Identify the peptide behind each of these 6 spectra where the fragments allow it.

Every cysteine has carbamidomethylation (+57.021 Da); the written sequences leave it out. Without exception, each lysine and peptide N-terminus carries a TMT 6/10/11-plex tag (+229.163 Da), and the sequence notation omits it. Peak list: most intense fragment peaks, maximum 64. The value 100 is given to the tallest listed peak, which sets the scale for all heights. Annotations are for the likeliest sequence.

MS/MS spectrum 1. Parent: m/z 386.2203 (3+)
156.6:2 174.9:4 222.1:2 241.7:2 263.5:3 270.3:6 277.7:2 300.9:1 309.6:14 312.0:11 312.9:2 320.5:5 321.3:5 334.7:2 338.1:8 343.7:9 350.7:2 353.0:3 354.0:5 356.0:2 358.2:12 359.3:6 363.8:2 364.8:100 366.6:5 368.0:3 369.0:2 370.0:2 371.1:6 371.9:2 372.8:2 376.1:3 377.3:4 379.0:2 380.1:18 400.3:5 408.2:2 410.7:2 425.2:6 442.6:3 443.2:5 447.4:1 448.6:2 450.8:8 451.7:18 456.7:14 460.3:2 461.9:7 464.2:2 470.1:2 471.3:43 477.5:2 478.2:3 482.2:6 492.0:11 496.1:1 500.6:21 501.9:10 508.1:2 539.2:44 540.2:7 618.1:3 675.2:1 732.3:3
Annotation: 539.2 [y5] | 471.3 [b2] | 380.1 [precursor-18^3] | 309.6 [b3^2] | 358.2 [b1] | 312.0 [y2] | 492.0 [b7^2] | 343.7 [y6^2] | 338.1 [b4^2] | 540.2 [y5 M+1] | 482.2 [y4] | 425.2 [y3] | 366.6 [b5^2] | 443.2 [a2] | 732.3 [b5] | 675.2 [b4]
Possible peptides:
- QLM(+15.99)GGLHR - 99%
Mods: oxidation on M3; Calculated monoisotopic mass: 1155.6386 Da; Precursor error: +0.4 ppm; Bonds covered: 7 of 7; Source protein: Protein kinase C-like 1 (PKC1, P24583); Residues whose order the peaks leave open: none

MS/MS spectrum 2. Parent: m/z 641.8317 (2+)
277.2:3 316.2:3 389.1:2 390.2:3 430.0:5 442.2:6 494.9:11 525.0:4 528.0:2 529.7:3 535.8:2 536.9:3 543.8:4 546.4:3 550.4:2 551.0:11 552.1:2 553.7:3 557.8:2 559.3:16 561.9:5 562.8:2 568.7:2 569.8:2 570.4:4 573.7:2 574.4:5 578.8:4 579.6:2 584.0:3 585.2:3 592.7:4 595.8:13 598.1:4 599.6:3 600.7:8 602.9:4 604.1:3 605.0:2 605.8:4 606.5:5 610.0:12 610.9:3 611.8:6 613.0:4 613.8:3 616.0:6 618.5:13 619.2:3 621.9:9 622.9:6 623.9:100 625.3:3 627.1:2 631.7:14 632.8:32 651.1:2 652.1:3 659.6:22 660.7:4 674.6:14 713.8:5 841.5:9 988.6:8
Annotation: none made
Possible peptides: unidentified

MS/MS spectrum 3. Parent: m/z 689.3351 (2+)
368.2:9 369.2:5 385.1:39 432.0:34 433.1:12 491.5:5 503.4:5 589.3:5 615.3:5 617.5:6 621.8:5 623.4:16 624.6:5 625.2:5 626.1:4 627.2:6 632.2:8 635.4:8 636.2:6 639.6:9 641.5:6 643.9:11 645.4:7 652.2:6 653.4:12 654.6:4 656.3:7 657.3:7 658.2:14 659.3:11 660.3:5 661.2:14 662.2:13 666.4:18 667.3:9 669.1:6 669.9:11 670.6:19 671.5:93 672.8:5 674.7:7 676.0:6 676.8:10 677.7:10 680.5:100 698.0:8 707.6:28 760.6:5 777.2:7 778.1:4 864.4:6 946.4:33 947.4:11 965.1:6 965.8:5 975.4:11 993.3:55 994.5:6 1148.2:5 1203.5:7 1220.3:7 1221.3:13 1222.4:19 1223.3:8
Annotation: 680.5 [precursor-18^2] | 993.3 [b7] | 385.1 [y3] | 432.0 [b2] | 946.4 [y8] | 433.1 [b2 M+1] | 975.4 [b7-18] | 947.4 [y8 M+1] | 368.2 [y3-17] | 777.2 [b5] | 1203.5 [b9] | 994.5 [b7 M+1] | 864.4 [b6] | 589.3 [a4] | 778.1 [b5 M+1]
Possible peptides:
- SDANCSEPLR - 99%
Mods: only the fixed ones; Calculated monoisotopic mass: 1376.6557 Da; Precursor error: -0.1 ppm; Bonds covered: 5 of 9; Source protein: Protein BTN2 (BTN2, P53286); Residues whose order the peaks leave open: S1-D2, A3-C5, P8-L9

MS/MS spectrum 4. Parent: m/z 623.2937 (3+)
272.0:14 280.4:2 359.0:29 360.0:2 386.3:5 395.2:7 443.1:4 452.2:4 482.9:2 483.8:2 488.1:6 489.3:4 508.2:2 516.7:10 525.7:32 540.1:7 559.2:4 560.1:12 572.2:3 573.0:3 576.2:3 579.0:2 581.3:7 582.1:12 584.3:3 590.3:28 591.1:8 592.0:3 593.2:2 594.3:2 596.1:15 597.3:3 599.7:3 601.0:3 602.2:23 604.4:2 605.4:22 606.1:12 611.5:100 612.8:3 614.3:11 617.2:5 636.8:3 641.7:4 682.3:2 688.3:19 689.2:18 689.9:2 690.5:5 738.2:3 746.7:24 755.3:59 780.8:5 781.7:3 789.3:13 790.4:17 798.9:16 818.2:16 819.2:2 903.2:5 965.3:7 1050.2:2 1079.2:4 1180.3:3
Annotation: 755.3 [b12^2] | 525.7 [b8^2] | 359.0 [y3] | 590.3 [b9^2] | 746.7 [b12-18^2 or b12-17^2] | 602.2 [y5] | 688.3 [b5] | 689.2 [y6] | 818.2 [y7] | 798.9 [b13^2] | 272.0 [y2] | 789.3 [b6] | 560.1 [b4] | 516.7 [b8-18^2] | 540.1 [y9^2] | 965.3 [y8] | 488.1 [y4] | 452.2 [b7^2] | 443.1 [b7-18^2] | 1079.2 [y9] | 1180.3 [y10] | 819.2 [y7 M+1] | 360.0 [y3 M+1]
Possible peptides:
- TTGAQTNM(+15.99)ESNESPR - 99%
Mods: oxidation on M8; Calculated monoisotopic mass: 1866.8581 Da; Precursor error: +0.6 ppm; Bonds covered: 10 of 14; Source protein: Glycerol uptake/efflux facilitator protein (FPS1, P23900); Residues whose order the peaks leave open: T1-A4, P14-R15

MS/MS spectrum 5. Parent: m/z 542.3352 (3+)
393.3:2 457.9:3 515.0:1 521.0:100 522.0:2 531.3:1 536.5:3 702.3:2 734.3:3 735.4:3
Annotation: none made
Possible peptides: not identified

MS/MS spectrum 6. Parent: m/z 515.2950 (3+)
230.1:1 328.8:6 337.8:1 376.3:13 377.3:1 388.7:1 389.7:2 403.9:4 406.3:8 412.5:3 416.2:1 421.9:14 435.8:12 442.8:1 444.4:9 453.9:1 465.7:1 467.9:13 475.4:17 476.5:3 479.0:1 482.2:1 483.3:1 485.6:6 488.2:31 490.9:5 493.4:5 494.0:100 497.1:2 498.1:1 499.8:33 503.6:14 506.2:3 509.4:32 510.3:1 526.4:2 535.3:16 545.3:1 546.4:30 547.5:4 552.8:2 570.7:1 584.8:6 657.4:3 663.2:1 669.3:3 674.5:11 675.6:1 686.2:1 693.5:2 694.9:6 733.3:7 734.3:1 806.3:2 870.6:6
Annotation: 499.8 [b6^2] | 509.4 [precursor-18^3] | 546.4 [y3] | 475.4 [y2] | 535.3 [b7^2] | 376.3 [y1] | 435.8 [b5^2] | 674.5 [y4] | 406.3 [y5^2] | 733.3 [b4] | 584.8 [b8^2] | 490.9 [b6-18^2] | 547.5 [y3 M+1] | 657.4 [y4-17] | 476.5 [y2 M+1] | 526.4 [b7-18^2] | 675.6 [y4 M+1] | 377.3 [y1 M+1] | 734.3 [b4 M+1]
Possible peptides:
- LQM(+15.99)DHQAVK - 95%
Mods: oxidation on M3; Calculated monoisotopic mass: 1542.8594 Da; Precursor error: +2.4 ppm; Bonds covered: 5 of 8; Source protein: 5'-3' exoribonuclease 1 (XRN1, P22147); Residues whose order the peaks leave open: L1-D4

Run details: Sampled organism(s): Saccharomyces cerevisiae. Yeast proteome changes during the heat shock response were quantified with TMT 2-plex labelling to assess the precision of peptide-level quantitation using multinotch MS3. Each labelled mix combines two conditions, was fractionated by basic-pH reversed-phase chromatography, and was analysed as a series of fractions; three such experiments were run. The fragment scans are low resolution (about ±0.5 m/z).